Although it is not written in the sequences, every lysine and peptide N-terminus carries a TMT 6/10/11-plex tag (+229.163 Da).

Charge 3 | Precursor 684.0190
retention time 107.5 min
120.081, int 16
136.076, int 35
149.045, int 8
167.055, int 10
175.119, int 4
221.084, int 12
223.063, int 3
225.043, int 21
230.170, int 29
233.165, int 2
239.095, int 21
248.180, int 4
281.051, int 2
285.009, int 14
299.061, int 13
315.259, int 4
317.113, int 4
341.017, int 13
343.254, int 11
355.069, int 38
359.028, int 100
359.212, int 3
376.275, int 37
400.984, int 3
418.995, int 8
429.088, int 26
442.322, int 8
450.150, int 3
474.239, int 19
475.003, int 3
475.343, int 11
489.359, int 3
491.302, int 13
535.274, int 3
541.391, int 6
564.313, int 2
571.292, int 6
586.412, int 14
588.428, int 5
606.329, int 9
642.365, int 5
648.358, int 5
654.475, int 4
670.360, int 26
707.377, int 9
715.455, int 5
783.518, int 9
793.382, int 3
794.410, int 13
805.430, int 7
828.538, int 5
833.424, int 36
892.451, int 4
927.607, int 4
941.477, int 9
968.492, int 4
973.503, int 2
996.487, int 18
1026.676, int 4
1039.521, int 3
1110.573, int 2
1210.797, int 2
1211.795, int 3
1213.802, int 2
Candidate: EDPVYYIFSTDDK, 99%
Modifications: only the fixed ones
Theoretical neutral mass: 2049.0348 Da
Mass error: +0.2 ppm
Matched intensity: 40%
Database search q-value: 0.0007
Protein match: Acetylcholinesterase (Ace, P07140)
Position in protein: 573-585
Organism: Drosophila melanogaster
Observed mass: 2049.035 Da
Matched peaks: 120.08 -> imm(F); 136.08 -> imm(Y); 230.17 -> cleaved tag; 359.21 -> b1; 376.28 -> y1; 474.24 -> b2; 491.30 -> y2; 571.29 -> b3; 606.33 -> y3; 642.37 -> a4; 670.36 -> b4; 707.38 -> y4; 794.41 -> y5; 805.43 -> a5; 833.42 -> b5; 941.48 -> y6; 968.49 -> a6; 996.49 -> b6
Probably co-isolated: LVVLEPLK, charge 2, m/z 684.97; its peaks: 442.32 -> b2; 489.36 -> y2; 541.39 -> b3; 586.41 -> y3; 654.48 -> b4; 715.46 -> y4; 783.52 -> b5; 828.54 -> y5; 927.61 -> y6; 1026.68 -> y7

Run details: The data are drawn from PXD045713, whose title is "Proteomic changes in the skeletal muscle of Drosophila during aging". The sample was obtained from Drosophila melanogaster. Experimental condition: run type: fraction series; strain: w1118; material: thorax (skeletal muscle), male; mixed conditions: age 1 week and 8 weeks; fraction: 12. Protein digestion was performed with trypsin. MS2 spectra: HCD, acquired on Orbitrap Fusion.